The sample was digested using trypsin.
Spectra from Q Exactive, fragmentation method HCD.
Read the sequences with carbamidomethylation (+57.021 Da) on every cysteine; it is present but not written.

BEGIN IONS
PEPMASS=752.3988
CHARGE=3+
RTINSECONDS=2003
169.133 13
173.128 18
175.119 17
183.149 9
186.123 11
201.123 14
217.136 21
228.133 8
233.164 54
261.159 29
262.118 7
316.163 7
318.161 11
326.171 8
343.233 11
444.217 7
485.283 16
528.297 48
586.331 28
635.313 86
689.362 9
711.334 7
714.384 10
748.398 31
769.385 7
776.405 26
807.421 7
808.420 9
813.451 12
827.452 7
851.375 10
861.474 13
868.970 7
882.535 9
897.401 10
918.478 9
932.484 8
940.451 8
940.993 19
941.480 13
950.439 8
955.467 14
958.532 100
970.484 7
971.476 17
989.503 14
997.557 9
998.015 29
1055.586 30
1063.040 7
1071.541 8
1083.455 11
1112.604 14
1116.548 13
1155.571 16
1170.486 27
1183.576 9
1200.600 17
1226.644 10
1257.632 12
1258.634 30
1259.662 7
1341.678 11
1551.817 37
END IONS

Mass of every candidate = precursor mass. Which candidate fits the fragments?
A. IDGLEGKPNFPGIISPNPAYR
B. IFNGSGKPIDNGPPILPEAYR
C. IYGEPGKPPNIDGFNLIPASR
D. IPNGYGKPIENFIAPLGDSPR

B, IFNGSGKPIDNGPPILPEAYR.

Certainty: 0.99
Peaks accounted for: 175.119 -> y1+, 635.313 -> y5+, 318.161 -> y5++, 748.398 -> y6+, 861.474 -> y7+, 958.532 -> y8+, 1055.586 -> y9+, 528.297 -> y9++, 1112.604 -> y10+, 1226.644 -> y11+, 1341.678 -> y12+, 1551.817 -> y14+, 776.405 -> y14++, 868.970 -> y16++, 940.993 -> y18++, 998.015 -> y19++, 1071.541 -> y20++, 261.159 -> b2+, 1200.600 -> b12+, 932.484 -> y18-NH3++, 989.503 -> y19-NH3++, 1063.040 -> y20-NH3++, 1183.576 -> b12-NH3+, 233.164 -> a2+, 186.123 -> internal-GK, 262.118 -> internal-FN, 326.171 -> internal-PID